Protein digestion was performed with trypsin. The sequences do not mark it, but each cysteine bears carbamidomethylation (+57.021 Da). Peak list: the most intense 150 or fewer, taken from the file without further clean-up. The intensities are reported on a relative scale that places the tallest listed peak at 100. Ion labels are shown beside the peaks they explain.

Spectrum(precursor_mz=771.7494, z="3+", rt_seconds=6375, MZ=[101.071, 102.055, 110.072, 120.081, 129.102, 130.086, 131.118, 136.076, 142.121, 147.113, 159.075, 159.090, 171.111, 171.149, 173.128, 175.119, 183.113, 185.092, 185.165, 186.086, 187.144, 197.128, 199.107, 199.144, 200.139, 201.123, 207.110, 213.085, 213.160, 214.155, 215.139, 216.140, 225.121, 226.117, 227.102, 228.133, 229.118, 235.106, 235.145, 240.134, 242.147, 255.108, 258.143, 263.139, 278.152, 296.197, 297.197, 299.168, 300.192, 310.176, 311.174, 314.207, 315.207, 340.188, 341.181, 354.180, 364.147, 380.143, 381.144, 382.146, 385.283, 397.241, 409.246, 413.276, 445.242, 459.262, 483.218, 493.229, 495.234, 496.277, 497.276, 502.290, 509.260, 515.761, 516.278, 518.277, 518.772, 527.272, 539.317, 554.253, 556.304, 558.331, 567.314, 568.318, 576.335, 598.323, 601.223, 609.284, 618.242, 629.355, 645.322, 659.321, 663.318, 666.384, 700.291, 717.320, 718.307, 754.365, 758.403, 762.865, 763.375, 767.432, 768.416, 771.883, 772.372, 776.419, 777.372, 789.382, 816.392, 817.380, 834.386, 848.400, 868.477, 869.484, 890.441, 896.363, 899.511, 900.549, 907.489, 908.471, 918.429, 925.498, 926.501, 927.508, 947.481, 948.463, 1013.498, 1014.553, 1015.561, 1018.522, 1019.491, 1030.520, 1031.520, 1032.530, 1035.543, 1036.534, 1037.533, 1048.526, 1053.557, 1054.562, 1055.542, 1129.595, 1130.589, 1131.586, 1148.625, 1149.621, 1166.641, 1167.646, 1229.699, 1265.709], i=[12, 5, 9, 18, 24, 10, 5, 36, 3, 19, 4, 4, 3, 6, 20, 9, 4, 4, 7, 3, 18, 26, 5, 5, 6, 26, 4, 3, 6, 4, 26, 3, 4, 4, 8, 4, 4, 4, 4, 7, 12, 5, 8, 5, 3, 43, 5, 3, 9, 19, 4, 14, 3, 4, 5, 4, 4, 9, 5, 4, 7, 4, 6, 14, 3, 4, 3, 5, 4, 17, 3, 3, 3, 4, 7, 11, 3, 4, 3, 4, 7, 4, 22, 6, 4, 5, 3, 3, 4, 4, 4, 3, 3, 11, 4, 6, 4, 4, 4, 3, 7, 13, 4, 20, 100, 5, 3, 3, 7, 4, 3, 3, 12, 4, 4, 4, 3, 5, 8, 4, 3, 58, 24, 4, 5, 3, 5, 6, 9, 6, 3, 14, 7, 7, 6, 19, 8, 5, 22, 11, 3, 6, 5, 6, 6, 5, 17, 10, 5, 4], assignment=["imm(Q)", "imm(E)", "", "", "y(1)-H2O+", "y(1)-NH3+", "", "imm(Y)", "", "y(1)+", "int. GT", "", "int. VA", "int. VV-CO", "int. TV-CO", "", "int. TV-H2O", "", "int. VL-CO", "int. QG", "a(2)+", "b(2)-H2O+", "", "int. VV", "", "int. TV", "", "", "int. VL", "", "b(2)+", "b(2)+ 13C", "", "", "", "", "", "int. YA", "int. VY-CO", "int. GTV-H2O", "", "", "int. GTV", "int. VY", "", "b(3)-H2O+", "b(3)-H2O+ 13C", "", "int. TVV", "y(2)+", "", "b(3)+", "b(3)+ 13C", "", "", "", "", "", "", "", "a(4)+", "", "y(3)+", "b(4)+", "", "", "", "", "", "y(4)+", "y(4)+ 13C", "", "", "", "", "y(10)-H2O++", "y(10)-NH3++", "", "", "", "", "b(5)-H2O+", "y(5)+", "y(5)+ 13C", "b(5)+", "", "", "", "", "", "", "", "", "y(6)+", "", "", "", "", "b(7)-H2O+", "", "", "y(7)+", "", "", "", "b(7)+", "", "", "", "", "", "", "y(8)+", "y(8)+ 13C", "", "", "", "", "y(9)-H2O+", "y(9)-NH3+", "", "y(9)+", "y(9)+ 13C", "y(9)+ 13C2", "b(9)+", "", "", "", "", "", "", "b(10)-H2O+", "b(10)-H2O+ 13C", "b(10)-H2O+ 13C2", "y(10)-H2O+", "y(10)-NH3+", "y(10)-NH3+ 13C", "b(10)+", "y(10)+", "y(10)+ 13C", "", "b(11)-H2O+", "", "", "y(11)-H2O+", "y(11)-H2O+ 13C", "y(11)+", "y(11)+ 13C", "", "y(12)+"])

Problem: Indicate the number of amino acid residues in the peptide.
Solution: Length: 22 residues.

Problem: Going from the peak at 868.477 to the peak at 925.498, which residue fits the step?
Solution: The spacing of 57.021 matches glycine (G), whose residue mass is 57.021.

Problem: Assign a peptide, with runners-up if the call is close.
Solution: ITVVYAENGTVLQGTTVASVYK [99%]

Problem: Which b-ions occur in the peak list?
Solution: b2, b3, b4, b5, b7, b9 and b10.

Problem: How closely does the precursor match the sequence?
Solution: Referenced to the computed m/z of 771.7494, the error is 0.0 ppm.

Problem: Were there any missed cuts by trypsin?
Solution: No missed cleavages.